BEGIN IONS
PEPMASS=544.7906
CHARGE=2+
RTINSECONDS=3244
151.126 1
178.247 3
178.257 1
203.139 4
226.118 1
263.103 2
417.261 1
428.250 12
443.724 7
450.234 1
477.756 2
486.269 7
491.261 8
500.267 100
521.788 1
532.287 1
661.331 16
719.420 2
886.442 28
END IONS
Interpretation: RLFDEPQLA (very high)
Formula: C49H77N13O15; Intensity explained: 91%; Backbone bonds with an ion: 5 of 8; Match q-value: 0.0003
Fragment matches: y2 at 203.139, int. PQ at 226.118, int. FD at 263.103, b3 at 417.261, y4 at 428.250, b7^2 at 443.724, b8-H2O^2 at 491.261, b8^2 at 500.267, b4 at 532.287, b5 at 661.331, b7 at 886.442

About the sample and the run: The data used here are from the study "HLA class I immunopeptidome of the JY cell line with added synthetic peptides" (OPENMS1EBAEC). Sample origin: Homo sapiens. Conditions of this sample: strain: JY cell line. The peptides were analyzed without enzymatic digestion. Precursors were fragmented using CID.